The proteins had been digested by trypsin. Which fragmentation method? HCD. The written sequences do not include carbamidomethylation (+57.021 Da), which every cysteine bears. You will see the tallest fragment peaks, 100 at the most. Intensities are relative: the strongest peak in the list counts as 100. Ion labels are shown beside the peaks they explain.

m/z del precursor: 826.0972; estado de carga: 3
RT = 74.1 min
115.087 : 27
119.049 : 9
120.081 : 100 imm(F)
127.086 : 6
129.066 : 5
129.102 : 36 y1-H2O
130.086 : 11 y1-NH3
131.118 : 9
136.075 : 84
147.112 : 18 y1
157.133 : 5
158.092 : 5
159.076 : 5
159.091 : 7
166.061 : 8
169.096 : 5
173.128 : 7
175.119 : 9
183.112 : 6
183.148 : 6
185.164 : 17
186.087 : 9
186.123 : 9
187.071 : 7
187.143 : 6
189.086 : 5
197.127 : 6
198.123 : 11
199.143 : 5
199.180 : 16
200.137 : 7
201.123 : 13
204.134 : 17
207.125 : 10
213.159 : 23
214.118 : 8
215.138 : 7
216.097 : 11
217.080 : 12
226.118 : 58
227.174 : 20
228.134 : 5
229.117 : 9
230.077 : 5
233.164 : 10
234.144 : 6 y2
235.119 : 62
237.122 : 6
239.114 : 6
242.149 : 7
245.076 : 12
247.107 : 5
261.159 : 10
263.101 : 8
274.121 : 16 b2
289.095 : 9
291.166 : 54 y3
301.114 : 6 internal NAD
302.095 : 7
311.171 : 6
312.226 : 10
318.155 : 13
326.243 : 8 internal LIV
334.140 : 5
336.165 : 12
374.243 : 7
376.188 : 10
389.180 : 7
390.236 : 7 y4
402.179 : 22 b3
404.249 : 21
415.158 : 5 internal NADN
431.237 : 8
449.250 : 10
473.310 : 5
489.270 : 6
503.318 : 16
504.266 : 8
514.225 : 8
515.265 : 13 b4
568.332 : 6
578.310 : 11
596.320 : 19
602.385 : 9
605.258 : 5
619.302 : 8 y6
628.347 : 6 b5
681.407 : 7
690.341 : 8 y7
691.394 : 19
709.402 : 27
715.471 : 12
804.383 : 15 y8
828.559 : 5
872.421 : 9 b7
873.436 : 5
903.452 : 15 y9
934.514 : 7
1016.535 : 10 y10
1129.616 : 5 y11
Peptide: LCQLLDEFSQILIVNADNVGSK
Posterior probability: 0.99
Other contenders: none
Mods: only the fixed ones | Molecular formula: C108H178N28O36S | Monoisotopic mass: 2475.2679 Da